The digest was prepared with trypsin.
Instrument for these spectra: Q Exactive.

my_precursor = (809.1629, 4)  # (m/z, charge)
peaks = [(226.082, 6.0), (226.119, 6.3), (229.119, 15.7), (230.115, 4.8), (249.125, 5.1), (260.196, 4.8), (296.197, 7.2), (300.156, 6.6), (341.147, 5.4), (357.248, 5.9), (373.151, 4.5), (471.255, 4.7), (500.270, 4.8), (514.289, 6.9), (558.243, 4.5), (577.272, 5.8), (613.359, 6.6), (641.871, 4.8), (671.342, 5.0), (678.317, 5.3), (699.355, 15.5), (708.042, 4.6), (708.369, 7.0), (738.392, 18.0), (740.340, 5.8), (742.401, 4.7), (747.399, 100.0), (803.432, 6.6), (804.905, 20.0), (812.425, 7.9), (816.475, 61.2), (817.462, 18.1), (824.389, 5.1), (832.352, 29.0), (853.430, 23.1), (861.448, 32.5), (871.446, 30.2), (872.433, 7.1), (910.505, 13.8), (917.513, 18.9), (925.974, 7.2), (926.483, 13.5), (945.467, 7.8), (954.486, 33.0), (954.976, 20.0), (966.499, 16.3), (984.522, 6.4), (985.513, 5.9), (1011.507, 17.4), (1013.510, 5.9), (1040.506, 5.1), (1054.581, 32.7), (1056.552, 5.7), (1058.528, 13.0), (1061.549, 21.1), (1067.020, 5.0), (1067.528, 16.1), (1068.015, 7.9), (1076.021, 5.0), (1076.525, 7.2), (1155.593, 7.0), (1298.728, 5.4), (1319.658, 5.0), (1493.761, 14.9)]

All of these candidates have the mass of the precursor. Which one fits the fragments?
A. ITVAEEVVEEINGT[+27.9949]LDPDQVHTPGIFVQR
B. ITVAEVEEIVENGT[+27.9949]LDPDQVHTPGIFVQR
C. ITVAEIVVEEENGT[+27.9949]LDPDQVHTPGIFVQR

Choose B, ITVAEVEEIVENGT[+27.9949]LDPDQVHTPGIFVQR.

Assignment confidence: 90%
Peak assignments: 229.119 -> int(EV), 296.197 -> b3-H2O, 300.156 -> int(VAE), 341.147 -> int(PDQ), 514.289 -> b5, 577.272 -> int(PDQVH), 613.359 -> b6, 678.317 -> int(PDQVHT), 738.392 -> y13-H2O 2+, 742.401 -> b7, 747.399 -> y13 2+, 804.905 -> y14 2+, 816.475 -> y7, 853.430 -> b8-H2O, 861.448 -> y15 2+, 871.446 -> b8, 917.513 -> y8, 925.974 -> y16 2+, 926.483 -> y16 2+ M+1, 945.467 -> y17-H2O 2+, 954.486 -> y17 2+, 966.499 -> b9-H2O, 984.522 -> b9, 1011.507 -> y18 2+, 1054.581 -> y9, 1067.020 -> y19-H2O 2+, 1067.528 -> y19-NH3 2+, 1076.021 -> y19 2+, 1076.525 -> y19 2+ M+1